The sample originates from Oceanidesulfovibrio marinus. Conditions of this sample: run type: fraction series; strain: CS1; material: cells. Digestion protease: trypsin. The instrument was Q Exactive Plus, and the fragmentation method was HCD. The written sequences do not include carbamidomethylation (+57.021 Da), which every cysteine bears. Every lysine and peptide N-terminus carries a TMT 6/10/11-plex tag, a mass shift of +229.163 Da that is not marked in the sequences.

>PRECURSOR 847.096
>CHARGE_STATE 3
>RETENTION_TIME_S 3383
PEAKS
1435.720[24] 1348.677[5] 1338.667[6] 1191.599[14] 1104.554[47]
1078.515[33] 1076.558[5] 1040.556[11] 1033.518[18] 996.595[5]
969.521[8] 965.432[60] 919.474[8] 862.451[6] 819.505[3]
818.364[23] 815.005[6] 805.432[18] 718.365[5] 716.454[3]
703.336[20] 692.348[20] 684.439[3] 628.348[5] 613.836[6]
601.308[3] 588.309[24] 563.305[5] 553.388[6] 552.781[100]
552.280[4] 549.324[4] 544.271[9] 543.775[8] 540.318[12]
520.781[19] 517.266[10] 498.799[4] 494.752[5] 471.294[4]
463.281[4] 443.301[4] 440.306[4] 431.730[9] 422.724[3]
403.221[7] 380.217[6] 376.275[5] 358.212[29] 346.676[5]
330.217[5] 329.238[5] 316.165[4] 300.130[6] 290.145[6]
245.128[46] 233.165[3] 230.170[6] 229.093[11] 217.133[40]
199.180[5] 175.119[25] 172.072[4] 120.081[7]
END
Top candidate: VSM[Oxidation]ELGGNAPFLIFDDANLDR
Confidence: very high, 99%
Molecular formula: C109[13C]4H176N27[15N]O36S; Monoisotopic mass: 2538.2627 Da; Intensity explained: 67%; Bonds covered: 17 of 20; Order not fixed by the main ion series: S2-M3, A17-L19
Labelled peaks:
175.119,y1 +R
290.145,y2 +D
588.309,y5 +ANL
703.336,y6 +D
818.364,y7 +D
965.432,y8 +F
1078.515,y9 +I
1191.599,y10 +L
1338.667,y11 +F
1435.720,y12 +P
718.365,y12²⁺
329.238,b1 +V
563.305,b3 +SM[Oxidation]
692.348,b4 +E
805.432,b5 +L
862.451,b6 +G
919.474,b7 +G
1033.518,b8 +N
1104.554,b9 +A
1348.677,b11 +PF
628.348,b4-CH4SO
969.521,b8-CH4SO
1040.556,b9-CH4SO
1076.558,a9
172.072,int GN
217.133,int PF-CO
229.093,int GGN
245.128,int PF
300.130,int GGNA
316.165,int APF
358.212,int PFL
471.294,int PFLI
120.081,F immonium
230.170,tag ion